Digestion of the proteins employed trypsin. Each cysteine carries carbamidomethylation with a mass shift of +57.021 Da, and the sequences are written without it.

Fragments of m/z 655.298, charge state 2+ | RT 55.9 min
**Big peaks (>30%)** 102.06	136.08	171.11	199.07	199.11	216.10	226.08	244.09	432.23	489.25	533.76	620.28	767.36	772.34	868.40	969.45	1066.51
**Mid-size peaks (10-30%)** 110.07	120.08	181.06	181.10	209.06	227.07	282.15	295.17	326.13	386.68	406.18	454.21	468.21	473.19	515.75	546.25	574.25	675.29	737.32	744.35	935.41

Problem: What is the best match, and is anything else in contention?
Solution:
- ENPTTFMGHYL, probability 99%

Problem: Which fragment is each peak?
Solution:
  1066.51 y9
  868.40 y7
  533.76 y9 2+
  244.09 b2
  767.36 y6
  969.45 y8
  226.08 b2-H2O
  620.28 y5
  136.08 immonium Y
  171.11 int. PT-CO
  432.23 y3
  102.06 a1
  199.11 int. PT
  216.10 a2
  110.07 immonium H
  295.17 y2
  473.19 int. FMGH
  120.08 immonium F
  326.13 int. MGH
  181.10 int. PT-H2O
  227.07 b2-NH3

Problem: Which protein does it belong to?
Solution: Albumin (Alb, P07724), residues 153 to 163.

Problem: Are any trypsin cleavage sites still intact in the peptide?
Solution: None.

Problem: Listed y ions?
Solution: y2, y3, y5, y6, y7, y8 and y9.